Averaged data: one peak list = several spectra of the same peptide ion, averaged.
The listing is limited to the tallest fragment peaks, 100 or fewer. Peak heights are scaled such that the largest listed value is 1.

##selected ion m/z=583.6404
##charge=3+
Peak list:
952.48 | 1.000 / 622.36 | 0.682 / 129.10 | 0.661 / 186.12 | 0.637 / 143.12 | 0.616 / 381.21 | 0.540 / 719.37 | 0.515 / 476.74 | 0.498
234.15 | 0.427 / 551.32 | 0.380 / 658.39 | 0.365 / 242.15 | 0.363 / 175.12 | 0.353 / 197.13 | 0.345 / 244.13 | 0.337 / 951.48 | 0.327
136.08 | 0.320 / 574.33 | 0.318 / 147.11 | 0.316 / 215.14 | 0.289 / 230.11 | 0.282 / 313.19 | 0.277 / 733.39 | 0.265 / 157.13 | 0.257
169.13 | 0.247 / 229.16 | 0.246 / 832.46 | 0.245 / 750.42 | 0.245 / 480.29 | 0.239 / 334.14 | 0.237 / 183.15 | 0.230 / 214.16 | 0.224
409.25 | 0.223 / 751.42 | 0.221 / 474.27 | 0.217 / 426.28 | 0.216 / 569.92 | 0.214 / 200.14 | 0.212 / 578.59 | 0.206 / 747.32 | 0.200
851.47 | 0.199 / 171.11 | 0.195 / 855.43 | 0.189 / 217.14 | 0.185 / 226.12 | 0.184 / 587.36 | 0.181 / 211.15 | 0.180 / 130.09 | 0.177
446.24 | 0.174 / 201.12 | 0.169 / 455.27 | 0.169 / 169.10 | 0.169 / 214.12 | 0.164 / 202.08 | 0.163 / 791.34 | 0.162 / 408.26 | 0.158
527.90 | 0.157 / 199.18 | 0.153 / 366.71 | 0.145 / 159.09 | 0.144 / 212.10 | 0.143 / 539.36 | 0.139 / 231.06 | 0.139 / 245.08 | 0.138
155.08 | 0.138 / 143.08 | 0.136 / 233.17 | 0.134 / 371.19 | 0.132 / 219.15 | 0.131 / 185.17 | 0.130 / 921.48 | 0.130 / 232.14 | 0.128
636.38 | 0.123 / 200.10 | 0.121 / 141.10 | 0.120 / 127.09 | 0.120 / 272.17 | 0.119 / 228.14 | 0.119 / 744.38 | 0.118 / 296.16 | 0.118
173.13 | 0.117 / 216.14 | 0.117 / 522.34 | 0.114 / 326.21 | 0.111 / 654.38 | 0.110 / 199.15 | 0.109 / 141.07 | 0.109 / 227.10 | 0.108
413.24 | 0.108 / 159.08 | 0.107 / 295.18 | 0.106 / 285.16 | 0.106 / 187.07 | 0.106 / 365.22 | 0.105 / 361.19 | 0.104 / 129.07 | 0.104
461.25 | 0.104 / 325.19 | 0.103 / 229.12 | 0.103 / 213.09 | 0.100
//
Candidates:
- QLALIDDETQAAVFSK (secure, 99%)
Mods: none
Molecular formula: C77H125N19O27
Intensity explained: 31%
Order taken from the database: Q1-L2, D7-E8
Annotated peaks: 622.36 [y6], 129.10 [y1-H2O], 381.21 [y3], 234.15 [y2], 551.32 [y5], 242.15 [b2], 147.11 [y1], 313.19 [b3], 733.39 [y7-NH3], 750.42 [y7], 480.29 [y4], 214.16 [a2], 409.25 [b4-NH3], 751.42 [y7 13C], 426.28 [b4], 851.47 [y8], 130.09 [y1-NH3], 408.26 [b4-H2O], 366.71 [y7-H2O++], 539.36 [b5], 636.38 [b6-H2O], 296.16 [b3-NH3], 216.14 [y2-H2O], 522.34 [b5-NH3], 654.38 [b6], 413.24 [int. ALID], 295.18 [b3-H2O]

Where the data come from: The sample material stems from Escherichia coli. MS/MS fragmentation: HCD.